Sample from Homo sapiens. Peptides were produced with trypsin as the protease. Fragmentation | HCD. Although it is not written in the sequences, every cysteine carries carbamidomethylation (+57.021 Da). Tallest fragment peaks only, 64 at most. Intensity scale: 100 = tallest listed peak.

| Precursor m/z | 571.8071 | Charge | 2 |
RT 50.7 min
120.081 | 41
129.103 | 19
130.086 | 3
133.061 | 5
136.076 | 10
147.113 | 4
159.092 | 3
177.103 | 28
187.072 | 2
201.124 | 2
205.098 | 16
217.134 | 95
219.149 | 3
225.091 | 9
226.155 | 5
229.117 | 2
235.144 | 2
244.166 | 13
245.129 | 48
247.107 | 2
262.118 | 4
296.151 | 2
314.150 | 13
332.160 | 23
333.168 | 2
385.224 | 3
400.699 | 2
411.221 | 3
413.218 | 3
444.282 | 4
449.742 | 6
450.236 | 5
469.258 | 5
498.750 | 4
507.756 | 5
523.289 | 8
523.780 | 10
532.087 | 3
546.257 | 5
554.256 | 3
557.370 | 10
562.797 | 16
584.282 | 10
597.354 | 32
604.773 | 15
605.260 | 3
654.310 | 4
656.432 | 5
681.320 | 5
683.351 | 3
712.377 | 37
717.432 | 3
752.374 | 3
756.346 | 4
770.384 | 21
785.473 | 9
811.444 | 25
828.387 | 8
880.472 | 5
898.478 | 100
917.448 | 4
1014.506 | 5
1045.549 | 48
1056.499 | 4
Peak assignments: 120.081 Imm-F, 129.103 y1-H2O, 130.086 y1-NH3, 147.113 y1, 217.134 a2, 245.129 b2, 314.150 b3-H2O, 332.160 b3, 413.218 b4-H2O, 449.742 y7^2, 498.750 b8^2, 546.257 b5, 562.797 precursor-H2O^2, 597.354 y4, 712.377 y5, 811.444 y6, 880.472 y7-H2O, 898.478 y7, 1045.549 y8
Possible peptides:
- PFSVDFFRK (prob. 0.99)
Modified residues: none
Chemical formula: C56H79N13O13
Theoretical neutral mass: 1141.5920 Da
Bond coverage: 6 of 8
Species: Homo sapiens
Neutral mass: 1141.600 Da